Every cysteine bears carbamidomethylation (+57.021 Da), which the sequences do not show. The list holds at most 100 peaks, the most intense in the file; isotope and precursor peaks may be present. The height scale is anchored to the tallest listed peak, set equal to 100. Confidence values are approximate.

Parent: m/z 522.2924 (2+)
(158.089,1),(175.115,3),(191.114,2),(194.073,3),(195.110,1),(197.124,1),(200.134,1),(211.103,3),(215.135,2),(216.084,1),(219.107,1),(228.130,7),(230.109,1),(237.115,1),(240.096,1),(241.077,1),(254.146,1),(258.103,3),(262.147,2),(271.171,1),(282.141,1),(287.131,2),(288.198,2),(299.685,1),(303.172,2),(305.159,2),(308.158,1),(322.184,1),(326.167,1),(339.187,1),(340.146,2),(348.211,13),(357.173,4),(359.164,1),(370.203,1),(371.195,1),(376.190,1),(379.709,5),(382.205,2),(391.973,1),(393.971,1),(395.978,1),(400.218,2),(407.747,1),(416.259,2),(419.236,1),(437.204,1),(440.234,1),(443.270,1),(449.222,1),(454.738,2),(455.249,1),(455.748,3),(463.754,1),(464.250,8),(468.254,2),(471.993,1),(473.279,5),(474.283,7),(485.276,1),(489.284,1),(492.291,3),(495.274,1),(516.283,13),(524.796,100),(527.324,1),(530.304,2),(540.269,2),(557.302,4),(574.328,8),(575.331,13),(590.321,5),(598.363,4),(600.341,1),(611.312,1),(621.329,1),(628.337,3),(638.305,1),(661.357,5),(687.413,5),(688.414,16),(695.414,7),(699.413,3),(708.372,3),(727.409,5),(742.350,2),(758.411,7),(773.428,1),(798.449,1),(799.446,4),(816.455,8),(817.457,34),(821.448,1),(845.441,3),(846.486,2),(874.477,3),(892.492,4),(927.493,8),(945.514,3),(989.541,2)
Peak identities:
ion	m/z
y1+	175.115
y2+	288.198
y3+	416.259
y4+	473.279
y5+	574.328
y6+	687.413
y7+	816.455
b2+	228.130
b3+	357.173
b6+	628.337
y1-NH3+	158.089
y2-NH3+	271.171
y5-NH3+	557.302
y7-H2O+	798.449
y7-NH3++	400.218
y8-NH3+	927.493
y8-H2O++	463.754
y8-NH3++	464.250
b2-NH3+	211.103
b3-NH3+	340.146
Candidate sequences:
  VQELTGQLR (almost certain)
PTMs: none; Formula: C44H78N14O15; Monoisotopic mass: 1042.5771 Da; Error: -6.6 ppm; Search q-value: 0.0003; Protein match: Internal virion protein (gp37, A9J7C5); Position in protein: 941-949; Taxon: Pseudomonas phage; Precursor neutral mass: 1042.570 Da; Stretches of unproven order: V1-Q2
Likely also present: LSSPATLNSR (2+, m/z 523.28): y3+ 376.190, y5+ 590.321, y6+ 661.357, y7+ 758.411, y8+ 845.441

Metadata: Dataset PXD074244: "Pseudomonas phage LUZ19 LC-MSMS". This one is from Pseudomonas phage LUZ19. Digest: trypsin. Which instrument? impact II.